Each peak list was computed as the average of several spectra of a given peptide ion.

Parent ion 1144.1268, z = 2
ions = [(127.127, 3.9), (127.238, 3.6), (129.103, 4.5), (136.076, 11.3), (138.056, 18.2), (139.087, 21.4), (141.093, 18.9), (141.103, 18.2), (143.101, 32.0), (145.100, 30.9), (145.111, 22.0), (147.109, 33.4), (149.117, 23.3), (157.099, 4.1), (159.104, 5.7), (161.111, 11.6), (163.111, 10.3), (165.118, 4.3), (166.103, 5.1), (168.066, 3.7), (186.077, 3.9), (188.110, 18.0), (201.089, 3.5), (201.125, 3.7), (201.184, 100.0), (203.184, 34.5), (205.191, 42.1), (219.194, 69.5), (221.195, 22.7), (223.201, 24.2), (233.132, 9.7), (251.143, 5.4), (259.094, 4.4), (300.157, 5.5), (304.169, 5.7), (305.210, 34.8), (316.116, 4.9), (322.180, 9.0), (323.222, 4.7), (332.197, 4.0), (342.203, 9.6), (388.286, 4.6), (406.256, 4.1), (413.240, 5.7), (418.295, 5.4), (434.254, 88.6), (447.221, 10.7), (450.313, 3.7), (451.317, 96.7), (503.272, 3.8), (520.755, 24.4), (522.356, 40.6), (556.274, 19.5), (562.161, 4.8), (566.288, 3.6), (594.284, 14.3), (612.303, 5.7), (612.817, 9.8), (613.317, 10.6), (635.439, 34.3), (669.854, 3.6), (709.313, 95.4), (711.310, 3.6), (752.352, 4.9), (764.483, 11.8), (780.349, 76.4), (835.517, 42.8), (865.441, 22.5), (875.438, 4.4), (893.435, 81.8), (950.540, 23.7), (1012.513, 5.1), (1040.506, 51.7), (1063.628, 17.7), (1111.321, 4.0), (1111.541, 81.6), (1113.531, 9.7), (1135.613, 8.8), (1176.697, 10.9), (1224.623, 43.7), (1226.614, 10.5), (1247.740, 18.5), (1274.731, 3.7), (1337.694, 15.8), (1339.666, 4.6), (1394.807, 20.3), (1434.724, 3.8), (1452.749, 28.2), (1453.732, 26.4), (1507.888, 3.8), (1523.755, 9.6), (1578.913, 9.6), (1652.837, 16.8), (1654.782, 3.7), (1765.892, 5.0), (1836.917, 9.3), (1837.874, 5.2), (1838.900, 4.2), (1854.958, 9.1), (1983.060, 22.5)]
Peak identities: y_1 +K[+304.2054] 451.317, y_2 +A 522.356, y_3 +L 635.439, y_4 +E 764.483, y_5 +A 835.517, y_6 +D 950.540, y_7 +L 1063.628, y_8 +L 1176.697, y_9 +A 1247.740, y_10 +F 1394.807, y_11 +L 1507.888, y_12 +A 1578.913, b_1 +[+304.2054]-E 434.254, b_2 +C[+57.0215] 594.284, b_3 +D 709.313, b_4 +A 780.349, b_5 +L 893.435, b_6 +F 1040.506, b_7 +A 1111.541, b_8 +L 1224.623, b_9 +L 1337.694, b_10 +D 1452.749, b_11 +A 1523.755, b_12 +E 1652.837, b_13 +L 1765.892, b_14 +A 1836.917, b_5-H2O 875.438, b_10-H2O 1434.724, a_1 406.256, a_2 566.288, a_4 752.352, a_5 865.441, a_6 1012.513, parent-NH3(2+) 1135.613, internal AE 201.089, internal DAL 300.157, internal DAE 316.116, internal ALF 332.197, internal LLD 342.203, internal ALLD 413.240, internal DALF 447.221, cleaved tag 305.210, b_10 iso1 1453.732
Top hit: [+304.2054]-EC[+57.0215]DALFALLDAELAK[+304.2054] (prob. 99%)
PTMs: an iTRAQ 8-plex tag on the N-terminus, carbamidomethylation on C2 and an iTRAQ 8-plex tag on K15 | Molecular formula: C88[13C]14H167N23[15N]2O31S | Calculated monoisotopic mass: 2286.2391 Da | Cleavages seen: 14 of 14 | Taxon: Escherichia coli | Stretches of unproven order: none

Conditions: The sample was sourced from Escherichia coli. For these spectra the fragmentation method was HCD.